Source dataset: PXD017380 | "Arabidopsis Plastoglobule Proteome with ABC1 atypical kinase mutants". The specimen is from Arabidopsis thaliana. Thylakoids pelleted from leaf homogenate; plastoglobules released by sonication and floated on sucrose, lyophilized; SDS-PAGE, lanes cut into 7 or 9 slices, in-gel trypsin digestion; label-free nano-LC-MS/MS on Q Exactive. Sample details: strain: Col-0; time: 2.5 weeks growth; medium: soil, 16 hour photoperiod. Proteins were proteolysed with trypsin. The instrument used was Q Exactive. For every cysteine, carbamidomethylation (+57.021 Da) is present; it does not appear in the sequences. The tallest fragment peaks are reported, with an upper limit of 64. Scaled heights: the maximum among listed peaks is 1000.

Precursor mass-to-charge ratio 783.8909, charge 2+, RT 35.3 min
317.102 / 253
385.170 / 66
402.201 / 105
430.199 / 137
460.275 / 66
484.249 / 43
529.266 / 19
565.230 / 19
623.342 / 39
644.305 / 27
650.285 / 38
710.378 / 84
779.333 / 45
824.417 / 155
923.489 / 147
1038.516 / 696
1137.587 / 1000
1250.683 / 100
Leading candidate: DSNIVDVNSYAELK
Confidence in the match: 99%
Modified residues: none
Explained intensity: 84%
Bond coverage: 8 of 13
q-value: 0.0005
Order taken from the database: D1-N3, A11-K14
Matched peaks: 1137.587 (y10), 1038.516 (y9), 824.417 (y7), 923.489 (y8), 430.199 (b4), 402.201 (a4), 1250.683 (y11), 710.378 (y6), 460.275 (y4), 623.342 (y5), 529.266 (b5)